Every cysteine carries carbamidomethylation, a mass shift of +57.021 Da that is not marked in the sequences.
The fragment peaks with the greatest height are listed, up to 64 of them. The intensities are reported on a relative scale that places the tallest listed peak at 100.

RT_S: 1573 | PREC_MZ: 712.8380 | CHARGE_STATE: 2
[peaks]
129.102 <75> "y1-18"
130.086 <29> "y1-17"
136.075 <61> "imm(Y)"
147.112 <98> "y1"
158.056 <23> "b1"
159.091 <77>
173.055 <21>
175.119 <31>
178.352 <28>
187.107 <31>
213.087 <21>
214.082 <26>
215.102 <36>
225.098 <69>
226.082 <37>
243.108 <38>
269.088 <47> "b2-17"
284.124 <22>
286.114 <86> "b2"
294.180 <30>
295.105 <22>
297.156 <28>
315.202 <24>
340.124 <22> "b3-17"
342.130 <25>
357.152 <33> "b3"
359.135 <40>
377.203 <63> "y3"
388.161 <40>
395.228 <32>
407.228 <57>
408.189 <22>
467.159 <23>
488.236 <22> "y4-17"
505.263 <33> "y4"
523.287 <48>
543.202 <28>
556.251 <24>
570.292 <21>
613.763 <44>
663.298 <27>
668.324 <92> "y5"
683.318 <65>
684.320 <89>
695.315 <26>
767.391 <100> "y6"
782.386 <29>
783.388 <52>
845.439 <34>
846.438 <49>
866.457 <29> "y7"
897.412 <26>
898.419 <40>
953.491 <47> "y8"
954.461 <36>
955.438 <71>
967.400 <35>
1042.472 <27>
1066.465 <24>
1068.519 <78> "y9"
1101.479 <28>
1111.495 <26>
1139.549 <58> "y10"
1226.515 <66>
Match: (carb)-NQADSVVYQTEK
Confidence: 0.75
Observed mass: 1423.661 Da

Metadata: The origin of the sample is Arabidopsis thaliana. The sample: material: whole seedlings; time: 11 days old. Proteins were proteolysed with trypsin. The instrument in this experiment was Orbitrap Fusion Lumos; ions were fragmented by HCD.